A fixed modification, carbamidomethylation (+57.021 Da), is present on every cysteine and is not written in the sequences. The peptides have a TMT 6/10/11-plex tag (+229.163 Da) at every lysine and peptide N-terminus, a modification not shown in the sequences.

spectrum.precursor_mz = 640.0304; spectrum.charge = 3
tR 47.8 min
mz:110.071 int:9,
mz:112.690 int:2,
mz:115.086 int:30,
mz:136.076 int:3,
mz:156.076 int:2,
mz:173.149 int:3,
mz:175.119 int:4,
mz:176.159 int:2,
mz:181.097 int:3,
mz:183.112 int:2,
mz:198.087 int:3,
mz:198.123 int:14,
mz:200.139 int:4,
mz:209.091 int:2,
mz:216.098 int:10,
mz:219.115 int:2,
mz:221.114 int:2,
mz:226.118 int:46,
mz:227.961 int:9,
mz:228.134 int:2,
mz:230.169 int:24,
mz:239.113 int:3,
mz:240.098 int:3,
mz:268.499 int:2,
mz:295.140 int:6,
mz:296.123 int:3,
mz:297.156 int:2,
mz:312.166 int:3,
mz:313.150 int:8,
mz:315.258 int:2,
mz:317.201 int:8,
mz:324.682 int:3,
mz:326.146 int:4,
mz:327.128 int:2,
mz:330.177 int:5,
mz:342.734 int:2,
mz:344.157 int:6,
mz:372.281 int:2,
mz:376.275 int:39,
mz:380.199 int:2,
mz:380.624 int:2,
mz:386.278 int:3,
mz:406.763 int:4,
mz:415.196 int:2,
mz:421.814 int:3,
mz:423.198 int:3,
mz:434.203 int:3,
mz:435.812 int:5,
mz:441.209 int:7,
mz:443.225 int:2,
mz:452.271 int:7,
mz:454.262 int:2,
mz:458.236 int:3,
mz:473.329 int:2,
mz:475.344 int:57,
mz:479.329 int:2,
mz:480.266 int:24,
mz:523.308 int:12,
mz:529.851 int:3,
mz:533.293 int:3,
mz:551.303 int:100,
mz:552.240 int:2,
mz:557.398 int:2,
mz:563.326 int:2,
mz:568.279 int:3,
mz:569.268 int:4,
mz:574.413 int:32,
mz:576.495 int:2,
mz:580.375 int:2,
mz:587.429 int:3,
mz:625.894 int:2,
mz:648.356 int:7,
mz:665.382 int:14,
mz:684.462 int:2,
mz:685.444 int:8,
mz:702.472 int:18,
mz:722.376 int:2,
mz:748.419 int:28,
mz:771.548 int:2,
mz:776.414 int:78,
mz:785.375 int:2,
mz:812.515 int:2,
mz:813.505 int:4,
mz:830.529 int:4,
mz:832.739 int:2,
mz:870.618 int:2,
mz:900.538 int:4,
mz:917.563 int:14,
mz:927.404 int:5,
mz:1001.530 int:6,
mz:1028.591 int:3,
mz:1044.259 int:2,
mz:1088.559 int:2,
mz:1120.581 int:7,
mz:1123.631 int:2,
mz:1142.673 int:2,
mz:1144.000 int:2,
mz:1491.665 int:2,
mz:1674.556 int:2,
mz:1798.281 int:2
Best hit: SYAPQPQSQQVVK
Confidence: 0.99
PTMs: only the fixed ones
Molecular formula: C80[13C]8H142N20[15N]2O25
Calculated monoisotopic mass: 1917.0726 Da
Precursor error: -1.7 ppm
Share of listed intensity explained: 74%
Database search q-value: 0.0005
Protein: LD43171p (Dmel\CG32564, Q8IR01)
Residues: 314-326
Precursor neutral mass: 1917.069 Da
Specificity: one end was not made by the enzyme
Stretches of unproven order: P6-Q7
Peak annotations: y1 = 376.28, y2 = 475.34, y3 = 574.41, y4 = 702.47, y5 = 830.53, y6 = 917.56, y8 = 1142.67, b1 = 317.20, b2 = 480.27, b3 = 551.30, b4 = 648.36, b5 = 776.41, b7 = 1001.53, b8 = 1088.56, y4-H2O = 684.46, y4-NH3 = 685.44, y5-NH3 = 813.51, y6-NH3 = 900.54, y7-NH3 = 1028.59, y8-NH3 2+ = 563.33, b3-H2O = 533.29, a2 = 452.27, a5 = 748.42, QS-H2O internal = 198.09, PQ-CO internal = 198.12, QV-CO internal = 200.14, QS internal = 216.10, PQ internal = 226.12, QV internal = 228.13, PQS-H2O internal = 295.14, APQ internal = 297.16, PQS internal = 313.15, QSQ-H2O internal = 326.15, QSQ internal = 344.16, QPQS internal = 441.21, SQQV internal = 443.23, PQSQQ internal = 569.27, imm Y = 136.08, whole tag = 230.17

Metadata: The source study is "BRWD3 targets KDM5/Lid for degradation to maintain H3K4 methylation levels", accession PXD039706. Sampled organism(s): Drosophila melanogaster. Experimental condition: material: embryos; time: 18-24 h after egg laying; extract: anti-HA immunoprecipitation; mixed conditions: BRWD3-HA IP and Oregon-R control IP, 3 replicates each. Protein cleavage by trypsin. Setup: Orbitrap Fusion, HCD.